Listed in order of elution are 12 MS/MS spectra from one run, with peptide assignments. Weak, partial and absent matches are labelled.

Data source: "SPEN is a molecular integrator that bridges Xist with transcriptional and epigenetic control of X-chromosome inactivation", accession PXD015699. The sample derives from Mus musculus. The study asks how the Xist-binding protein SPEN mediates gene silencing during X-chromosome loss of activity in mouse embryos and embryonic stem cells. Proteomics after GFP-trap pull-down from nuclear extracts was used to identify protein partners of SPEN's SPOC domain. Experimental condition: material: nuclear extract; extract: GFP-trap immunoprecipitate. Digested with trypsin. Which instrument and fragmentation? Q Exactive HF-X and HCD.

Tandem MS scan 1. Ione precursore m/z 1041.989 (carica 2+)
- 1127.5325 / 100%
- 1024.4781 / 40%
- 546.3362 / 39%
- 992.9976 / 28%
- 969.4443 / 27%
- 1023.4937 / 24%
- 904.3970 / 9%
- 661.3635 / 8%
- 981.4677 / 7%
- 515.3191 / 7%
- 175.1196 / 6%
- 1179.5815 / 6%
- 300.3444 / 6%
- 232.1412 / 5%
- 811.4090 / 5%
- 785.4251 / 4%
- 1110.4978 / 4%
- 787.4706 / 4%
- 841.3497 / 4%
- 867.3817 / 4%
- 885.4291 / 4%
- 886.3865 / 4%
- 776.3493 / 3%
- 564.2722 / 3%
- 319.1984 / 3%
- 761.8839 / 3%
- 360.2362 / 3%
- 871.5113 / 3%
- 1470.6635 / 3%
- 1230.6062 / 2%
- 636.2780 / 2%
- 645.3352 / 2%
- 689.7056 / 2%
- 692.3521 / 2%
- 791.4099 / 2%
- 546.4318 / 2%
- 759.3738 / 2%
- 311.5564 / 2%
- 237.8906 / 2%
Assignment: SDVSGDSKQPTKGNS(+79.97)PVTAK
Assignment confidence: fairly high, 85%
Alternatives: none close
Chemical formula: C82H140N25O36P | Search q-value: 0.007 | Protein: p21-activated protein kinase-interacting protein 1 (Pak1ip1, Q9DCE5)
Peak labels: 992.9976: prec-H3PO4 2+, 904.3970: b9, 981.4677: y9, 515.3191: y5, 1179.5815: y11, 886.3865: b9-H2O, 776.3493: b8, 319.1984: y3, 761.8839: y14 2+, 1470.6635: b15-H3PO4, 1230.6062: b12

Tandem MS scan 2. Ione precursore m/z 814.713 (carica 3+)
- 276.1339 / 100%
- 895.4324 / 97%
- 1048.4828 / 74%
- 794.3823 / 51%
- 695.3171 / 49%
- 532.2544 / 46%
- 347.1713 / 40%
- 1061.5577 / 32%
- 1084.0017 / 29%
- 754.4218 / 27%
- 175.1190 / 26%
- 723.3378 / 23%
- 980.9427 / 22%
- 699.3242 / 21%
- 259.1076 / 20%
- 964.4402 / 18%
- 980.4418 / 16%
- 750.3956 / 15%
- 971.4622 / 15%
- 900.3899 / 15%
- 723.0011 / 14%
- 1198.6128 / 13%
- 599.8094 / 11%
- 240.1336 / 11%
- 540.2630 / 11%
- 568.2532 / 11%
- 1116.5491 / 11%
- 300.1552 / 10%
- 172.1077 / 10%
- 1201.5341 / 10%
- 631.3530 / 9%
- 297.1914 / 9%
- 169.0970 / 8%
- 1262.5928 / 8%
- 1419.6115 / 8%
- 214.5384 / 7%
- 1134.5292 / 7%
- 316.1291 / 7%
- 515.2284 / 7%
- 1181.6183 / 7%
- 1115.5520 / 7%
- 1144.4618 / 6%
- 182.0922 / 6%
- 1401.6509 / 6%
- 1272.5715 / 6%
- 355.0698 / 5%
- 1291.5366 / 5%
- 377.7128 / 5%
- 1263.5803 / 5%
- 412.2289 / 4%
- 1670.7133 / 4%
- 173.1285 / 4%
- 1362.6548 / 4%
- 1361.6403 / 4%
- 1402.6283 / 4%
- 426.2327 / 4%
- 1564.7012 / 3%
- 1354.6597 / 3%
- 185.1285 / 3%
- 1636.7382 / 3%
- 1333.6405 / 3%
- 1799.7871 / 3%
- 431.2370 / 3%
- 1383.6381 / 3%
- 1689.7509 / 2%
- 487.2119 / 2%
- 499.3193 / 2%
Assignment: FQAP(+15.99)AKES(-18.01)CVECQKTVYPMER
Assignment confidence: low, 40%
Alternatives: none close
Peak labels: 276.1339: b2, 895.4324: y7, 1048.4828: y18 2+, 794.3823: y6, 695.3171: y5, 532.2544: y4, 347.1713: b3, 1084.0017: y19 2+, 175.1190: y1, 723.3378: y19 3+ iso1, 699.3242: y18 3+, 259.1076: b2-NH3, 723.0011: y19 3+, 1419.6115: b13, 515.2284: y4-NH3, 1291.5366: b12, 1636.7382: y14-H2O, 1383.6381: y11

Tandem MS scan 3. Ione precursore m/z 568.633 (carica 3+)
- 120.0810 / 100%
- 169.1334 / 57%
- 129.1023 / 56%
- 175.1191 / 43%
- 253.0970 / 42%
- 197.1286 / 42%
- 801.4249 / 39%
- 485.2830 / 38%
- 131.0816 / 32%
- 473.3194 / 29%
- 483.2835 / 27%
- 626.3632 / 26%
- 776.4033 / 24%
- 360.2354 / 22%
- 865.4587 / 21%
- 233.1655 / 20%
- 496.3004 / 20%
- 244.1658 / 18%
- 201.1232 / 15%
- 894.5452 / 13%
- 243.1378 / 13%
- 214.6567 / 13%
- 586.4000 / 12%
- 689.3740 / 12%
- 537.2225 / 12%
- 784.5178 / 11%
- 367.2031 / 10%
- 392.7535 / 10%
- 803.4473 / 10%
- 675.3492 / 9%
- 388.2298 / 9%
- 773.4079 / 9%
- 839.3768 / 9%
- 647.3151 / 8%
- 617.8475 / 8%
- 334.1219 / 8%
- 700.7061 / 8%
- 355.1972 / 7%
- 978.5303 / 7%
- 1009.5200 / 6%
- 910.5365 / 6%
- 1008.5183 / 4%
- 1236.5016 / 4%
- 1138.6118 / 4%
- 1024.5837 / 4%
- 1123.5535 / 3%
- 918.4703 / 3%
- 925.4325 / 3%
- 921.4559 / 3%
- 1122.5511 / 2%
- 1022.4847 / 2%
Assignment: SAPVINNGS(+79.97)PTILGKR
Assignment confidence: fairly high, 95%
Alternatives: none close
Chemical formula: C70H123N22O25P | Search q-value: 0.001 | Protein: Metastasis-associated protein MTA1 (Mta1, Q8K4B0)
Peak labels: 175.1191: y1, 131.0816: a2, 473.3194: y4, 626.3632: y12-H3PO4 2+, 360.2354: y3, 586.4000: y5, 392.7535: y7 2+, 675.3492: y12 2+, 773.4079: y14 2+, 355.1972: b4, 910.5365: y9-H3PO4, 1008.5183: y9, 1024.5837: y10-H3PO4, 1123.5535: y10 iso1, 1122.5511: y10

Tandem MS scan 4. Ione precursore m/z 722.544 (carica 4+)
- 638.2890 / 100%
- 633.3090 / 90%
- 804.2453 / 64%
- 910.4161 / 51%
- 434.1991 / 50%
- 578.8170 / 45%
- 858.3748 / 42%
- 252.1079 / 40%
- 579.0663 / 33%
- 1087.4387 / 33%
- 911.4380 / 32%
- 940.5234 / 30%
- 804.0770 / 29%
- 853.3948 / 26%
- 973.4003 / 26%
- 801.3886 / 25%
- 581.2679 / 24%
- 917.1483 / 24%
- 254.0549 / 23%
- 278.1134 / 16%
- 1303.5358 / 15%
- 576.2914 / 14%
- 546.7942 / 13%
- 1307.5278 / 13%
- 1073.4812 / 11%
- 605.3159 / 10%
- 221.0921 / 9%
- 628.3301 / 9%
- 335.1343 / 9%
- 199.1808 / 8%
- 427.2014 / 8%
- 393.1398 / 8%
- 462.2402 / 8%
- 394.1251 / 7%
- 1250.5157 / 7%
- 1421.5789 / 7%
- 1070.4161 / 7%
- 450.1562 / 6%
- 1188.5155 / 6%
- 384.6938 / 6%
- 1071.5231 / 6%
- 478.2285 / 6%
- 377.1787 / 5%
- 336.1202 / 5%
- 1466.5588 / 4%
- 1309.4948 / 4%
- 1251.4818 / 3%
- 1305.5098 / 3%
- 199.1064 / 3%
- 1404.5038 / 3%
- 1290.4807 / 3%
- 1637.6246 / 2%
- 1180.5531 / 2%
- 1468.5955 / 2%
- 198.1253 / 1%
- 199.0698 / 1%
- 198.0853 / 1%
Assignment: R(+14.02)GAYGGGYGGYDDYNGYNDGYGFGSDR
Assignment confidence: fairly high, 85%
Alternatives: none close
Chemical formula: C126H163N35O45 | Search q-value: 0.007 | Protein: Heterogeneous nuclear ribonucleoprotein H (Hnrnph1, O35737)
Peak labels: 638.2890: y6, 633.3090: b7, 910.4161: b10, 434.1991: y4, 858.3748: y8, 1087.4387: y10, 853.3948: b9, 973.4003: y9, 581.2679: y5, 278.1134: int. YN, 1303.5358: b13, 576.2914: b6, 1307.5278: y12, 1073.4812: b11, 605.3159: a7, 221.0921: int. YG, 335.1343: int. YNG, 427.2014: b9 2+, 393.1398: int. DYN, 394.1251: int. YDD, 1250.5157: y11, 1421.5789: y13, 1070.4161: y10-NH3, 1188.5155: b12, 377.1787: y3, 336.1202: int. GYD

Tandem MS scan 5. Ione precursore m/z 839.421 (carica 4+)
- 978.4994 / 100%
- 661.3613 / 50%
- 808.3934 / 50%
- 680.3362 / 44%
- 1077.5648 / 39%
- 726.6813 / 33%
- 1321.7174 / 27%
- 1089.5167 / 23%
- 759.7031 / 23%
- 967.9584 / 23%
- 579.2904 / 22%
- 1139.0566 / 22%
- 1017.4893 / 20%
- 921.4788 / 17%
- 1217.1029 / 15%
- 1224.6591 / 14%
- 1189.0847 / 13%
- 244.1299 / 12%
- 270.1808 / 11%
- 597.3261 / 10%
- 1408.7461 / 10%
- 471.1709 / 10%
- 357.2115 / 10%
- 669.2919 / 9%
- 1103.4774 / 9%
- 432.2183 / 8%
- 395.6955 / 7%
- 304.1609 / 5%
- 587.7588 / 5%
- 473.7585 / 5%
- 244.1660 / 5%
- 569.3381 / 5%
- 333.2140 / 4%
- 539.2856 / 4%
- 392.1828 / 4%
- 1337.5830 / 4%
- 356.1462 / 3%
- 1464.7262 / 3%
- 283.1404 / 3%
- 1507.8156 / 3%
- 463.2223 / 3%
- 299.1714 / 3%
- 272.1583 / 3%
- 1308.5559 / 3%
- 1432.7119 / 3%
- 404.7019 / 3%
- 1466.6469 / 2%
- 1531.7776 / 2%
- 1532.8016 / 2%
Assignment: KDPQGLGLHFYKHGEPEEDVVGLQTFQER via the M+1 peak
Assignment confidence: fairly high, 90%
Alternatives: none close
Chemical formula: C150H225N41O47 | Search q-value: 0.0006 | Protein: Nuclear pore complex protein Nup155 (Nup155, Q99P88)
Peak labels: 978.4994: y8, 808.3934: y6, 680.3362: y5, 1077.5648: y9, 726.6813: b19 3+, 1089.5167: b19 2+, 759.7031: b20 3+, 579.2904: y4, 1139.0566: b20 2+, 921.4788: y7, 1217.1029: b22 2+, 244.1299: b2, 270.1808: int. VGL, 471.1709: int. PEED, 432.2183: y3, 395.6955: y6-H2O 2+, 304.1609: y2, 473.7585: b9 2+, 539.2856: y9 2+, 356.1462: int. EPE, 283.1404: int. PQG, 299.1714: int. QGL, 404.7019: y6 2+

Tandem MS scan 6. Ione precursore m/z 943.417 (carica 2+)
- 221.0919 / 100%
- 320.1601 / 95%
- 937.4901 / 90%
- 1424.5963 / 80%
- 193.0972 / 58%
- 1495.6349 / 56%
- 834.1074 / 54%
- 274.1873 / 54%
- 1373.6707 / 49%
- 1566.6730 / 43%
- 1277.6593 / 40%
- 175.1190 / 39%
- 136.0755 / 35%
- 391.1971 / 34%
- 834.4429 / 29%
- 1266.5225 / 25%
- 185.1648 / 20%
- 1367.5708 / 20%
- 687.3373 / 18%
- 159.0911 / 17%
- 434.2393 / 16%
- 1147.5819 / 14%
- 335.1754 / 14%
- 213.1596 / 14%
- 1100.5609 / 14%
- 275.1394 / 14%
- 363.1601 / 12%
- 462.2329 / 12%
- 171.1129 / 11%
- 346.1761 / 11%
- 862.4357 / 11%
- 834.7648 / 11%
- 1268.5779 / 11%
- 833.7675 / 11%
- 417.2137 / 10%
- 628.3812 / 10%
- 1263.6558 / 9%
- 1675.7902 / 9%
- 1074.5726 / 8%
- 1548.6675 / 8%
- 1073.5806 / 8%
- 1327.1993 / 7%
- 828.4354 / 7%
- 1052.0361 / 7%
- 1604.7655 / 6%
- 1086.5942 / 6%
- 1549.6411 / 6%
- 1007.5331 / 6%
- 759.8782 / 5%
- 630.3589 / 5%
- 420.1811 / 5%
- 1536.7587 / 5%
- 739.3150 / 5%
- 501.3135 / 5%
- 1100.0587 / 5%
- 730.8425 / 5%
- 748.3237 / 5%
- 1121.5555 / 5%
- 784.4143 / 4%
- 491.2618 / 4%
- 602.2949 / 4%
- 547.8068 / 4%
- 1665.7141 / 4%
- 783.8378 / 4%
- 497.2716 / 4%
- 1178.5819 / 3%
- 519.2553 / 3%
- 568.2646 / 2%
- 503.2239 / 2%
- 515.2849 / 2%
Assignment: GYVAAGTCLM(+15.99)QGE(-18.01)EVTCR
Assignment confidence: very low, 15%
Alternatives: GYVAAGTCLM(+15.99)QGEE(-18.01)VTCR - very low, 15%; GYVAAGTCLM(+15.99)QGEEVT(-18.01)CR - very low, 10%
Peak labels (best match): 221.0919: b2, 320.1601: b3, 1424.5963: y13, 193.0972: a2, 1495.6349: y14, 1566.6730: y15, 175.1190: y1, 136.0755: immonium Y, 391.1971: b4, 1266.5225: y11, 1367.5708: y12, 434.2393: a5, 462.2329: b5, 171.1129: int. VA, 1548.6675: y15-H2O, 1549.6411: y15-NH3, 739.3150: y14-H2O 2+, 748.3237: y14 2+, 491.2618: a6, 602.2949: b7-H2O, 783.8378: y15 2+, 519.2553: b6

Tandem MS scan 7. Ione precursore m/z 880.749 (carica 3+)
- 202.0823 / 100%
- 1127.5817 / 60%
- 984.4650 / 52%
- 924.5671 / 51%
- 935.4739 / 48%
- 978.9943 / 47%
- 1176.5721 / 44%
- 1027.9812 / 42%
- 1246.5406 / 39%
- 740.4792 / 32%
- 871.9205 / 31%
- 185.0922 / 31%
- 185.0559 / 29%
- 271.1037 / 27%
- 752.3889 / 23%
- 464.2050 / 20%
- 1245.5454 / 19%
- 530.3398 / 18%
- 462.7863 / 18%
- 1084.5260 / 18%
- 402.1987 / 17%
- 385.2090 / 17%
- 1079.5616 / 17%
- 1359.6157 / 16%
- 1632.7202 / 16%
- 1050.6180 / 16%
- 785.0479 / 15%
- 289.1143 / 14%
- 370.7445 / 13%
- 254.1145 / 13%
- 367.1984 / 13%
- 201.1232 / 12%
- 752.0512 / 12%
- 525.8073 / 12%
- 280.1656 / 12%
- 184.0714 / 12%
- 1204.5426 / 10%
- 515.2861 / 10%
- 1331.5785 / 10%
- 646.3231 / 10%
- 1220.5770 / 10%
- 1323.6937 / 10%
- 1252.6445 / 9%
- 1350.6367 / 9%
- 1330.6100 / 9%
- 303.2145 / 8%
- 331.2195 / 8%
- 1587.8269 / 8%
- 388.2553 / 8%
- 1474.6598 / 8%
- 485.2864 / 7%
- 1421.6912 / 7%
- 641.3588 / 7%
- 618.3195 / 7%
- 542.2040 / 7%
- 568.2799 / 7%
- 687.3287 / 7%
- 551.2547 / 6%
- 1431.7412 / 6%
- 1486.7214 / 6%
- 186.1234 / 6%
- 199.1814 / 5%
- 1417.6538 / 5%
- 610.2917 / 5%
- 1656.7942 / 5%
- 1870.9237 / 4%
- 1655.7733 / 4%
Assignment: NSSPSISPNTSFASDGS(+79.97)PSPLGGIKR
Assignment confidence: high, 98%
Alternatives: none close
Chemical formula: C108H175N32O43P | Protein: 5'-3' exoribonuclease 2 (Xrn2, Q9DBR1)
Peak labels: 202.0823: b2, 1127.5817: y23-H3PO4 2+, 984.4650: y19 2+, 924.5671: y9, 935.4739: y19-H3PO4 2+, 978.9943: y20-H3PO4 2+, 1176.5721: y23 2+, 1027.9812: y20 2+, 740.4792: y7, 185.0922: int. SP, 185.0559: b2-NH3, 271.1037: b3-H2O, 530.3398: y5, 462.7863: y9 2+, 1084.5260: y21 2+, 385.2090: int. SPSI, 1359.6157: b14-H2O, 1050.6180: y11-H3PO4, 289.1143: b3, 370.7445: y7 2+, 201.1232: int. SI, 525.8073: y11-H3PO4 2+, 184.0714: b2-H2O, 1323.6937: y14-H3PO4, 1350.6367: y13, 303.2145: y2, 1474.6598: b15-H2O, 1421.6912: y14, 568.2799: b6-H2O, 1655.7733: y16

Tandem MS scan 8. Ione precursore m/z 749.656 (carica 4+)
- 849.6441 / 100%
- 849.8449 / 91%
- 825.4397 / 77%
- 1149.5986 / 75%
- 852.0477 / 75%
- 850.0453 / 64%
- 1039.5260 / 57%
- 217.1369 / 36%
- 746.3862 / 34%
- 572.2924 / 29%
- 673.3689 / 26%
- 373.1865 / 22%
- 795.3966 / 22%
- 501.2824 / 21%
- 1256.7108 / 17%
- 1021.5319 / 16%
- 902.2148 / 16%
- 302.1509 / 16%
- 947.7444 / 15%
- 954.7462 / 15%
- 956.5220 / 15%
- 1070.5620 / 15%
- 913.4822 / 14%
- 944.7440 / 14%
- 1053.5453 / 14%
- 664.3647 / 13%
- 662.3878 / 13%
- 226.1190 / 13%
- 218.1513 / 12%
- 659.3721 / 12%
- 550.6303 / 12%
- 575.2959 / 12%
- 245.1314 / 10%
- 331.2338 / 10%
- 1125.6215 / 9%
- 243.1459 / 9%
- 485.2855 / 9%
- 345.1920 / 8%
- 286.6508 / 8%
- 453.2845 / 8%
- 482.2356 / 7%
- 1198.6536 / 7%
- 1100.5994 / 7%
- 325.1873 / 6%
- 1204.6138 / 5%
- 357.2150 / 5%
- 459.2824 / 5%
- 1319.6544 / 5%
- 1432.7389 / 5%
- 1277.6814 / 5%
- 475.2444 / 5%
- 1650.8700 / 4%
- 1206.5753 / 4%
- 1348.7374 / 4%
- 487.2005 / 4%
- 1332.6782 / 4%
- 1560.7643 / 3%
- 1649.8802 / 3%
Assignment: AGASSMKLPLNKFPGFAKPGMEQYLLAK via the M+1 peak
Assignment confidence: fairly high, 90%
Alternatives: none close
Chemical formula: C138H220N34O36S2 | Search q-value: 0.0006 | Protein: Sorting nexin-9 (Snx9, Q91VH2)
Peak labels: 825.4397: y15 2+, 1149.5986: y10, 746.3862: b8, 673.3689: b13 2+, 373.1865: int. PGFA, 501.2824: int. PGFAK, 302.1509: int. FPG, 956.5220: b10, 1070.5620: b11, 1053.5453: b11-NH3, 664.3647: b13-H2O 2+, 218.1513: y2, 550.6303: y15 3+, 575.2959: y10 2+, 331.2338: y3, 453.2845: int. PLNK, 1198.6536: b12, 325.1873: int. PLN, 1277.6814: y11, 1650.8700: y15 iso1, 1348.7374: y12, 487.2005: b6-H2O, 1332.6782: b25 2+, 1649.8802: y15

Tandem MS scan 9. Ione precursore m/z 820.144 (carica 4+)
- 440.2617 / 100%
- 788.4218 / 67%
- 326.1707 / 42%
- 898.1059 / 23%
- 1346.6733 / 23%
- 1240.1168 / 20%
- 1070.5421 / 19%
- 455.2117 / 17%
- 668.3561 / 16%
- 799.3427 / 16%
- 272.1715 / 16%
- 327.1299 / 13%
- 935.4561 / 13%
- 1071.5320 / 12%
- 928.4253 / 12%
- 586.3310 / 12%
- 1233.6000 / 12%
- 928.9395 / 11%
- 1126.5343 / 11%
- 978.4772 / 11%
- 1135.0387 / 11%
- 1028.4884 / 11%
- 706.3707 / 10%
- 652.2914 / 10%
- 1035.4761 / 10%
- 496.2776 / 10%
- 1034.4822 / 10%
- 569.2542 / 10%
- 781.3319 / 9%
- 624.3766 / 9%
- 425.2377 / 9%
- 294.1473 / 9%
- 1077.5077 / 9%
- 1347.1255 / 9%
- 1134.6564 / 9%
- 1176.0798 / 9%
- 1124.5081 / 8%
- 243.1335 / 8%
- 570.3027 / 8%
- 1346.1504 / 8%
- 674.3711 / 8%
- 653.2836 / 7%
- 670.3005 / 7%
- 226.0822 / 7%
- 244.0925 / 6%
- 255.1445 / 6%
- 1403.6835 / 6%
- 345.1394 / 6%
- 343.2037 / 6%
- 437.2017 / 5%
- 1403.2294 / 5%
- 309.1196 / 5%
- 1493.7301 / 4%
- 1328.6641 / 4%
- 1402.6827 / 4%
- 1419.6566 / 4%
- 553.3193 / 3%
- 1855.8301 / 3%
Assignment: none found

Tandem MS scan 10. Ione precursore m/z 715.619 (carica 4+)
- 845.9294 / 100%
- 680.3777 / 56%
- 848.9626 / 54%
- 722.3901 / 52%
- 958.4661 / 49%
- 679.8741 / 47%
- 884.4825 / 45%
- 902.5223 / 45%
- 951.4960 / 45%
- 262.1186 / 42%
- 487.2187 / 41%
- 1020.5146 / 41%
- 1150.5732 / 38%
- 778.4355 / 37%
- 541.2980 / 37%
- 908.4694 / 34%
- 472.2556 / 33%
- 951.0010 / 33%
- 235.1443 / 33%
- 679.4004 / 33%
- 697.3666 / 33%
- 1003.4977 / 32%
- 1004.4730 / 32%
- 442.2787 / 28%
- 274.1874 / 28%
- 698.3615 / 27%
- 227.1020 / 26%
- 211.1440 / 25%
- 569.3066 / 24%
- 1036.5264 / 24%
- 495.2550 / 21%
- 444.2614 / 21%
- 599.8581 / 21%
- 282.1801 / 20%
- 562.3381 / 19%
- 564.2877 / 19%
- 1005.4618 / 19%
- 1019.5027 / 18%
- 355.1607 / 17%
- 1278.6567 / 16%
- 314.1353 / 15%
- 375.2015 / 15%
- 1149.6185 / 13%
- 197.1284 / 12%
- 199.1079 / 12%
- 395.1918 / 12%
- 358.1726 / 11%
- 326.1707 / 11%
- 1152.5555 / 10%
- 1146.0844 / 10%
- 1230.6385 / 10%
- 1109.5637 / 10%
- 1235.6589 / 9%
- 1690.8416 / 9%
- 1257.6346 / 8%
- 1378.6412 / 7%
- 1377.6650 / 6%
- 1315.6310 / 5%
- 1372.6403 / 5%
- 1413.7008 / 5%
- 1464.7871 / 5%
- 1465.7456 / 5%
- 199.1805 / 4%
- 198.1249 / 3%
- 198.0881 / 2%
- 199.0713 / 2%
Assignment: GPVFAPPYEPLPESVKFYYDGKVMK via the M+1 peak
Assignment confidence: fairly high, 90%
Alternatives: none close
Chemical formula: C138H200N28O36S | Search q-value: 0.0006 | Protein: DNA topoisomerase 1 (Top1, Q04750)
Peak labels: 845.9294: y14 2+, 958.4661: b9, 951.4960: y16 2+ iso1, 487.2187: int. PPYE, 541.2980: int. PESVK, 472.2556: b5, 951.0010: y16 2+, 1003.4977: y8, 569.3066: b6, 444.2614: a5, 562.3381: y5, 564.2877: y14 3+, 1278.6567: y10, 314.1353: int. PES, 1690.8416: y14

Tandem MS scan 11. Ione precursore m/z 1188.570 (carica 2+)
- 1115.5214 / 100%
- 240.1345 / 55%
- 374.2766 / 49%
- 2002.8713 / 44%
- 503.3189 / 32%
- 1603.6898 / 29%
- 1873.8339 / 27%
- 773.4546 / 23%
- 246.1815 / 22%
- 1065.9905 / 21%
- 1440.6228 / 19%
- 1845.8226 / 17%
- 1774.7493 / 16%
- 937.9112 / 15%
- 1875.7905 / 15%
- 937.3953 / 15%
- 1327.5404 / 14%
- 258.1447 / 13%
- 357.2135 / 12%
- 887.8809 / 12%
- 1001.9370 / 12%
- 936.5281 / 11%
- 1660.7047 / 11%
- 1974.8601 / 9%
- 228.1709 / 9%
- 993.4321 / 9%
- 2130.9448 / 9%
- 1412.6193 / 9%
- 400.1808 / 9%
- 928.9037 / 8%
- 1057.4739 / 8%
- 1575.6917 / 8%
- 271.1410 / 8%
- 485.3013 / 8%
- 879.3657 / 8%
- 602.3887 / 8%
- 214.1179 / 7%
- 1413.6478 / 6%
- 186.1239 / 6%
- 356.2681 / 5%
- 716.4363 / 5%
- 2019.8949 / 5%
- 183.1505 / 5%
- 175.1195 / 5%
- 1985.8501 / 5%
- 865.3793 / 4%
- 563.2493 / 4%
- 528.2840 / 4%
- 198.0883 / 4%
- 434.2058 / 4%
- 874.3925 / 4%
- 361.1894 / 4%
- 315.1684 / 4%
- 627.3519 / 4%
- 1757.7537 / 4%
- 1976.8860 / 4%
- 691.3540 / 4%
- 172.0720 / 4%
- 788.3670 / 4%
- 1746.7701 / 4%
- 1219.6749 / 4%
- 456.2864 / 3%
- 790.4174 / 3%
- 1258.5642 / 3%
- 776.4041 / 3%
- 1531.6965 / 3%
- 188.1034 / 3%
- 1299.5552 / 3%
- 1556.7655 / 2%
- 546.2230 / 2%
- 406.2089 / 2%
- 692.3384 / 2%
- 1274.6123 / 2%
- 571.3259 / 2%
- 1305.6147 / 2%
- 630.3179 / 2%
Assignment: M(+15.99)NCD(-18.01)RVFNVFCLYGNVEKVK
Assignment confidence: very low, 35%
Alternatives: none close
Peak labels: 1115.5214: b19 2+, 240.1345: int. EK-H2O, 374.2766: y3, 2002.8713: b17, 503.3189: y4, 1603.6898: b13, 1873.8339: b16, 773.4546: y7, 246.1815: y2, 1065.9905: b18 2+, 1440.6228: b12, 1845.8226: a16, 1774.7493: b15, 1327.5404: b11, 258.1447: int. EK, 357.2135: int. VEK, 887.8809: b15 2+, 1001.9370: b17 2+, 936.5281: y8, 1660.7047: b14, 1974.8601: a17, 228.1709: y2-H2O, 993.4321: b17-NH3 2+, 2130.9448: b18, 400.1808: int. GNVE, 928.9037: b16-NH3 2+, 1057.4739: b18-NH3 2+, 1575.6917: a13, 271.1410: int. GNV, 485.3013: y4-H2O, 879.3657: b15-NH3 2+, 602.3887: y5, 214.1179: int. NV, 186.1239: int. NV-CO, 356.2681: y3-H2O, 716.4363: y6, 1985.8501: b17-NH3, 198.0883: b2-CH4SO, 434.2058: int. YGNV, 361.1894: int. VFN, 1757.7537: b15-NH3, 691.3540: y12-NH3 2+, 172.0720: int. GN, 1746.7701: a15, 456.2864: int. VEKV, 1299.5552: a11

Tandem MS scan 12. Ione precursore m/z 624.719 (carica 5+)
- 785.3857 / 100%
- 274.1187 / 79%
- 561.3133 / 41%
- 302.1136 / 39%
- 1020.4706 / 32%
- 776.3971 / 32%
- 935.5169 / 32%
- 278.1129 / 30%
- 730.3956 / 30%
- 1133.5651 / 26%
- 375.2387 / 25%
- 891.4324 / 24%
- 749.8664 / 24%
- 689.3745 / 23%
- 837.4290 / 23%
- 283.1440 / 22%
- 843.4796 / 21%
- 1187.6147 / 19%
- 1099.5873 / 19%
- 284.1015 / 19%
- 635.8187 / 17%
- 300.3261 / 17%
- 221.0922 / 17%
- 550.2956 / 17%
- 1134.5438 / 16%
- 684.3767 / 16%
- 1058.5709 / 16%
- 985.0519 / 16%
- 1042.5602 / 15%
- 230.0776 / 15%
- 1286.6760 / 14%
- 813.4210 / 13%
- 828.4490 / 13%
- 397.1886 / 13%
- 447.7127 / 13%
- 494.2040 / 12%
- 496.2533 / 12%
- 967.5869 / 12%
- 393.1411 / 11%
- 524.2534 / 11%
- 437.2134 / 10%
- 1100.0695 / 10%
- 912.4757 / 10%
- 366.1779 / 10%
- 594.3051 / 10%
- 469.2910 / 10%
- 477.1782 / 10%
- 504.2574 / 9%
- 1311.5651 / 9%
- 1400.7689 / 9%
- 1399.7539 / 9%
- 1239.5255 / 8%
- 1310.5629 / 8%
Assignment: GYGFVSFYNDVDVQKIVESQINFHGKK via the M+1 peak
Assignment confidence: high, 98%
Alternatives: none close
Chemical formula: C144H212N36O42 | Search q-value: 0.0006 | Protein: Deleted in azoospermia-like (Dazl, Q64368)
Peak labels: 935.5169: y16 2+, 278.1129: b3, 730.3956: y6, 843.4796: y7, 1187.6147: y10, 1099.5873: y19 2+, 221.0922: b2, 1058.5709: y9, 985.0519: y17 2+, 1042.5602: y18 2+, 1286.6760: y11, 828.4490: y14 2+, 496.2533: a5, 393.1411: int. YND, 524.2534: b5, 594.3051: y10 2+, 469.2910: y4, 1400.7689: y12 iso1, 1399.7539: y12